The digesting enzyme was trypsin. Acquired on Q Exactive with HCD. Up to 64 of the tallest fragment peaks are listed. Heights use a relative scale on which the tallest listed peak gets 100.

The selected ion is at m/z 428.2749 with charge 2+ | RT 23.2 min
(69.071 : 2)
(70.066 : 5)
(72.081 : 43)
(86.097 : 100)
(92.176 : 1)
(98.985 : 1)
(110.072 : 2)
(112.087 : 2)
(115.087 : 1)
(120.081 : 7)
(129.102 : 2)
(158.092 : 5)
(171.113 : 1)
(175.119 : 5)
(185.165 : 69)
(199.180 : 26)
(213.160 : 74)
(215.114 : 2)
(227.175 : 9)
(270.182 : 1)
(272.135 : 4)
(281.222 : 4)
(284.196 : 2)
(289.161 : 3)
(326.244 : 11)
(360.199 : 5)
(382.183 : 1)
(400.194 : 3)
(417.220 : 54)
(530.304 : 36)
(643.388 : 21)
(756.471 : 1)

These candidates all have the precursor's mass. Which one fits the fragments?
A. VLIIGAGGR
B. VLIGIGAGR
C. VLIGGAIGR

A - VLIIGAGGR. How many b and y ions match? 9 for A, 7 for B and 6 for C.

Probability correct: 0.99
Peak assignments: y1 175.12, y3 289.16, y4 360.20, y5 417.22, y6 530.30, y7 643.39, y8 756.47, b2 213.16, b3 326.24, y1-NH3 158.09, y2-NH3 215.11, y3-NH3 272.14, y5-NH3 400.19, a2 185.17, internal IG 171.11, internal LI-CO 199.18, internal LI 227.18, internal IIG 284.20, imm. V 72.08, imm. L/I 86.10, imm. R-NH3 112.09